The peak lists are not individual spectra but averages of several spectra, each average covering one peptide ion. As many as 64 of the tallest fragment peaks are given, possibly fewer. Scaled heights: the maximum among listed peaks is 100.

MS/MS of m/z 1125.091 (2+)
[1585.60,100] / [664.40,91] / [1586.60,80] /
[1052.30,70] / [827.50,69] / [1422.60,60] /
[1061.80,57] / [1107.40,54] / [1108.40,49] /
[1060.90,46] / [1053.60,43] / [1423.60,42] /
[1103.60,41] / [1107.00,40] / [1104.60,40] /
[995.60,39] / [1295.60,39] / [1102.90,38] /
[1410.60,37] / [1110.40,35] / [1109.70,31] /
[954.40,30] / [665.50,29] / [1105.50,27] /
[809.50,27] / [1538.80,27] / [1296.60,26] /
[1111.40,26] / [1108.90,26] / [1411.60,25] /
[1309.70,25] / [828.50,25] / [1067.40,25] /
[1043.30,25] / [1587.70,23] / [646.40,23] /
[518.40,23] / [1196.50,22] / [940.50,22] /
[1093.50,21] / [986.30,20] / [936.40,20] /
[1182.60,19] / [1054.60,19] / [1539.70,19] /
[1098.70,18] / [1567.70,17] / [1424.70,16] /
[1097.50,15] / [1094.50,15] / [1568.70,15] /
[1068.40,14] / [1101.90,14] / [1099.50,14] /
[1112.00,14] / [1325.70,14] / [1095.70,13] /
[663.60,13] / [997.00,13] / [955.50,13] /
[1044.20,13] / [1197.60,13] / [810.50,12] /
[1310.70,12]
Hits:
1. FLGYTEKDIELLYPYKEK [0.99]
Modified residues: none
Chemical formula: C108H161N21O31
Calculated monoisotopic mass: 2248.1667 Da
Share of listed intensity explained: 49%
Bonds covered: 8 of 17
Organism: Rattus norvegicus
Order taken from the database: F1-E6, P14-K18
Annotated peaks:
y5: 664.40
y5 13C: 665.50
y6: 827.50
y6 13C: 828.50
b8-H2O: 936.40
y7: 940.50
b8: 954.40
b8 13C: 955.50
y8: 1053.60
y8 13C: 1054.60
b9: 1067.40
b9 13C: 1068.40
y9: 1182.60
b10: 1196.50
b10 13C: 1197.60
y10: 1295.60
y10 13C: 1296.60
b11: 1309.70
b11 13C: 1310.70
y11: 1410.60
y11 13C: 1411.60
b12: 1422.60
b12 13C: 1423.60
y12: 1538.80
y12 13C: 1539.70
b13-H2O: 1567.70
b13: 1585.60
b13 13C: 1586.60

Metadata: The sample derives from Rattus norvegicus. Fragmentation: CID. The fragment scans are low resolution (about ±0.5 m/z).